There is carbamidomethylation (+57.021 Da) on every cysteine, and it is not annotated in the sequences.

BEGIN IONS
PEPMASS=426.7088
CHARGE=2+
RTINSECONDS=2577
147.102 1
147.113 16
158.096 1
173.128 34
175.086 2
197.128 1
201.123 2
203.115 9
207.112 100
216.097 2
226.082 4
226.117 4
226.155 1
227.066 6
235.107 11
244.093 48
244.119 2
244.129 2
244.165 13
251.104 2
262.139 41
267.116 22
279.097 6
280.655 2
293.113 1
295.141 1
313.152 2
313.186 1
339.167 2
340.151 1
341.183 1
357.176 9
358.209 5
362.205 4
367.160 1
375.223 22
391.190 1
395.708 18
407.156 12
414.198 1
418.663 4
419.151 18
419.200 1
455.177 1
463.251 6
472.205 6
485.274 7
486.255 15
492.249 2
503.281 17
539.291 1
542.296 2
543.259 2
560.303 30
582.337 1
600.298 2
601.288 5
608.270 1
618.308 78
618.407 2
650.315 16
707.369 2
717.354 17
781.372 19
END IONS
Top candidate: AYDQIDK
Confidence: very high
Modified residues: none | Formula: C37H57N9O14 | Calculated monoisotopic mass: 851.4025 Da | Explained intensity: 62% | From protein: Elongation factor Tu (tuf, Q6MJ00) | Location: 46-52 | Protein's organism: Bdellovibrio bacteriovorus | Neutral mass: 851.403 Da
Assignments:
* 207.112 = a2
* 618.308 = y5
* 244.093 = int. DQ
* 262.139 = y2
* 375.223 = y3
* 781.372 = y6
* 503.281 = y4
* 147.113 = y1
* 486.255 = y4-NH3
* 407.156 = int. YDQ
* 235.107 = b2
* 357.176 = int. DQI
* 485.274 = y4-H2O
* 279.097 = int. YD
* 472.205 = int. DQID
* 601.288 = y5-NH3
* 244.129 = y2-H2O
* 216.097 = int. DQ-CO
* 600.298 = y5-H2O
* 251.104 = int. YD-CO
* 391.190 = y6++

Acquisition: Conditions of this sample: organism: Bdellovibrio bacteriovorus; material: cells; extract: whole cell extract; method: Q Exactive, HCD, 120 min gradient. The enzyme used for digestion was trypsin. The experiment used HCD for fragmentation.